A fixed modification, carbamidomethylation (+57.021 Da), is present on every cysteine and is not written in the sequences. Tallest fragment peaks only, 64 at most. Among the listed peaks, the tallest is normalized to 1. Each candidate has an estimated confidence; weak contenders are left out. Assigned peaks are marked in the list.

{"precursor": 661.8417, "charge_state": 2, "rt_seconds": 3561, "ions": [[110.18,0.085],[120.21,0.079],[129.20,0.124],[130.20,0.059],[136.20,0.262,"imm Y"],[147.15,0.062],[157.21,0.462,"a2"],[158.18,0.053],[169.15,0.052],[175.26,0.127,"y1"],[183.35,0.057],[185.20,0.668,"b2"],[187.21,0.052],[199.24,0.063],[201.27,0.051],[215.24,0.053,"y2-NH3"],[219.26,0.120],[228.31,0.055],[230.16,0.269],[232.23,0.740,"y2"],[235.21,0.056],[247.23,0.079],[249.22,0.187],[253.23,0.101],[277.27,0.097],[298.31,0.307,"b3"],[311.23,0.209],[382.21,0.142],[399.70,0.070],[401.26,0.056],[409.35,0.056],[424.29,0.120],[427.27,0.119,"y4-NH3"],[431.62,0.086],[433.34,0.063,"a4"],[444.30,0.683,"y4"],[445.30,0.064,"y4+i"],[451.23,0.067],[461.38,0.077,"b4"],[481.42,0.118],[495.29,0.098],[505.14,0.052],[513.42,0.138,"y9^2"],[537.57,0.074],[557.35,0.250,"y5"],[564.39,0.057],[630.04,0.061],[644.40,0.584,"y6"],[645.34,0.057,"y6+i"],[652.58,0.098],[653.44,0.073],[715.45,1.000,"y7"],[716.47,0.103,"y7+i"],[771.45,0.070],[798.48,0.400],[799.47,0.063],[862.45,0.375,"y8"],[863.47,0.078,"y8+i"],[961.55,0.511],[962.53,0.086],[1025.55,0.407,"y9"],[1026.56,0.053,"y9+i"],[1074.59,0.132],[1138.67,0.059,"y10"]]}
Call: ALIYM[Oxidation]ASLPDGR (very high, 99%)
Molecular formula: C58H95N15O18S | Error: -0.9 ppm | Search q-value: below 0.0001 | Precursor neutral mass: 1321.669 Da

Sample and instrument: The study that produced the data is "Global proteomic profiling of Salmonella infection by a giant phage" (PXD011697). This one is from Salmonella phage SPN3US. Recorded for this sample: material: cells; medium: M9CA medium with glucose. Proteins were digested with trypsin. These spectra were measured on Orbitrap Fusion Lumos. Fragment masses are of low resolution, good to about 0.5 m/z.